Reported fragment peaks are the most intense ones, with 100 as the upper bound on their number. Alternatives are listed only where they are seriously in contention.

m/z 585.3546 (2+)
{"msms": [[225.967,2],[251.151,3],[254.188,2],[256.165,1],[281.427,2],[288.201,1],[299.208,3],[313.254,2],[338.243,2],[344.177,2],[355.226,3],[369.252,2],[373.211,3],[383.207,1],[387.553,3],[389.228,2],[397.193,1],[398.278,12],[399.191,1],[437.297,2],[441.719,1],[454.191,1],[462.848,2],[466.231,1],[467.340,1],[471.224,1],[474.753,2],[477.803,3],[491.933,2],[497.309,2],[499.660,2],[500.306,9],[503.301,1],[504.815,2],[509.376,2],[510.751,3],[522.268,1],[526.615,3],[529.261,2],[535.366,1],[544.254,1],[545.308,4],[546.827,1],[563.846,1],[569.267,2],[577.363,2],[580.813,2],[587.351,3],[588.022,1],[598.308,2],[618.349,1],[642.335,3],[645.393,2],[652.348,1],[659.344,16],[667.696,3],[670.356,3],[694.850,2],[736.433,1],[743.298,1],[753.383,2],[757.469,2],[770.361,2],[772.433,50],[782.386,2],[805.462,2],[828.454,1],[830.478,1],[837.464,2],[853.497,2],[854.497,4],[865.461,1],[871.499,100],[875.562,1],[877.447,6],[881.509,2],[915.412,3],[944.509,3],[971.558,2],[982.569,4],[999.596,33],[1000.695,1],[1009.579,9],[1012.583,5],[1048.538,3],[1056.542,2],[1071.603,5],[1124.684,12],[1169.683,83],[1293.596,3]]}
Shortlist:
* [Carbamidomethyl]-IKVLNQELR | 80%
Observed mass: 1168.695 Da
Peak identities: 871.499 y(7) | 772.433 y(6) | 999.596 y(8) | 659.344 y(5) | 398.278 b(3) | 500.306 y(8)^2 | 982.569 y(8)-17 | 545.308 y(4) | 299.208 b(2) | 853.497 y(7)-18 | 288.201 y(2) | 736.433 b(6)-17

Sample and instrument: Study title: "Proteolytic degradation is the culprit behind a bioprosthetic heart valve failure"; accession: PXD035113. Material from Homo sapiens was analysed. Proteolysis was carried out with trypsin. The measurements were made on maXis.